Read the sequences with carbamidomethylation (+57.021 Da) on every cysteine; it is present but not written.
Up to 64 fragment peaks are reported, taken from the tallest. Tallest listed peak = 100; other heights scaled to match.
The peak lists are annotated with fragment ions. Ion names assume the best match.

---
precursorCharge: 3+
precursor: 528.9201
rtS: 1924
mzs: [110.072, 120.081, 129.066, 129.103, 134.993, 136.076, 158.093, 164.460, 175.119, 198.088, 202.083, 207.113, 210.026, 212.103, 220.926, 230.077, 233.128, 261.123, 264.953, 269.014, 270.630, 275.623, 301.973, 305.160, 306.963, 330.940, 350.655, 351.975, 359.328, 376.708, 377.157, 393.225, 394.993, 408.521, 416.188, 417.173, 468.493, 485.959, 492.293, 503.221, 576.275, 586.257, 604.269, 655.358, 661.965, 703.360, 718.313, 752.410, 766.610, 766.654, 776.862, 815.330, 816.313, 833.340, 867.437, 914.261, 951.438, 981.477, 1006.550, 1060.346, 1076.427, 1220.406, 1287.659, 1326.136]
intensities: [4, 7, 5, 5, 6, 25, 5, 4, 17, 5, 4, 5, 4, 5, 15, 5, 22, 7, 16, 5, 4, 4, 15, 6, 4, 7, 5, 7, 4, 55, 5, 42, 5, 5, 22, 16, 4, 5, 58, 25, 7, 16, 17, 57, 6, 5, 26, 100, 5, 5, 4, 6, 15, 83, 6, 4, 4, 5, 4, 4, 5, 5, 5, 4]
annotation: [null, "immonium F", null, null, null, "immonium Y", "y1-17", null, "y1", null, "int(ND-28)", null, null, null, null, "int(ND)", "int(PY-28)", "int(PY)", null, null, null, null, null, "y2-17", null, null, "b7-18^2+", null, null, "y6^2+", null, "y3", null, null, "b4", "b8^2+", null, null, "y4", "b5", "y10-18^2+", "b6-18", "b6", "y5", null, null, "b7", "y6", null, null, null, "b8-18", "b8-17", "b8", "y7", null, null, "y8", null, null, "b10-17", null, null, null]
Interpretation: RDGSSTNDPYVAFR (near certain)
Molecular formula: C67H101N21O24 | Calculated monoisotopic mass: 1583.7328 Da | Error: +3.6 ppm | Share of listed intensity explained: 77% | Bonds covered: 9 of 13 | Source protein: Enhancer of polycomb homolog 1 (EPC1, Q9H2F5) | Location: 199-212 | Protein's organism: Homo sapiens | Precursor neutral mass: 1583.738 Da | Order not shown by the fragments: R1-S4, A12-F13

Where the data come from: Sample organism: Homo sapiens. Sample details: strain: U2OS; material: cells; method: Q Exactive HF; fraction: F2. Protein cleavage by trypsin. Fragmentation type: HCD.